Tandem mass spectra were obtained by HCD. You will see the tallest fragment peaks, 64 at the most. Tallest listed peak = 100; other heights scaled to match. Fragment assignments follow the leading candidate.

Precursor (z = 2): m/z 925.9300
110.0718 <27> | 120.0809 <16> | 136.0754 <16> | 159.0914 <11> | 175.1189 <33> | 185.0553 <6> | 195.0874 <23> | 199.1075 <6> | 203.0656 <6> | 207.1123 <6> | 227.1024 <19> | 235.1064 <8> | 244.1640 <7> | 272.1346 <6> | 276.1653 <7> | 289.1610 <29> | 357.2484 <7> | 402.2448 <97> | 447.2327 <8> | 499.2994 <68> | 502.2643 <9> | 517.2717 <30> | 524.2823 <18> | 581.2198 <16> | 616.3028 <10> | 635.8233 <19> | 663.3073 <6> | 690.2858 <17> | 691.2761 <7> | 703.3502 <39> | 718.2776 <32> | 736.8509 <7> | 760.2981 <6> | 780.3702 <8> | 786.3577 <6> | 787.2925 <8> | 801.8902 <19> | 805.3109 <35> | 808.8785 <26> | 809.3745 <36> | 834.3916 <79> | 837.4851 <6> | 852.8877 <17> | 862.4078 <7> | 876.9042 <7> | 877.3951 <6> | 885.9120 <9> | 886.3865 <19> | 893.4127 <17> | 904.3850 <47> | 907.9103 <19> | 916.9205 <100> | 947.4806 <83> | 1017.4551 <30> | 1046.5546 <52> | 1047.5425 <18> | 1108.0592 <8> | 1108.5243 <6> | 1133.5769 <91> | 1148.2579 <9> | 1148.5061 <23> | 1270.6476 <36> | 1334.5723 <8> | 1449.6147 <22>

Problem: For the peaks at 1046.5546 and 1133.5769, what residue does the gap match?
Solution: The observed gap, 87.0223, agrees with the residue mass of serine (S), 87.0320.

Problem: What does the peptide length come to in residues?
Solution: Length: 17 residues.

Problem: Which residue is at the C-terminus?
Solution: R (arginine).

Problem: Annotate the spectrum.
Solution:
y1: 175.1189
y3: 289.1610
y4: 402.2448
y5: 517.2717
y6: 703.3502
y7: 834.3916
y8: 947.4806
y9: 1046.5546
y10: 1133.5769
y11: 1270.6476
y11++: 635.8233
y13++: 736.8509
y14++: 780.3702
y15++: 808.8785
b2: 235.1064
b6: 581.2198
b7: 718.2776
b8: 805.3109
b9: 904.3850
b10: 1017.4551
b11: 1148.5061
b12: 1334.5723
b13: 1449.6147
y3-NH3: 272.1346
b8-H2O: 787.2925
a2: 207.1123
a7: 690.2858
precursor-H2O++: 916.9205
int. SD-H2O: 185.0553
int. SD: 203.0656
imm(H): 110.0718
imm(F): 120.0809
imm(W): 159.0914
y15++ iso1: 809.3745

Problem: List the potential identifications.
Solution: FSGSSDHSVIMWDIGGR
Chance of being right: 0.99

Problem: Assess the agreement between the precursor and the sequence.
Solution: The error is +2.0 ppm, given a calculated m/z of 925.9281.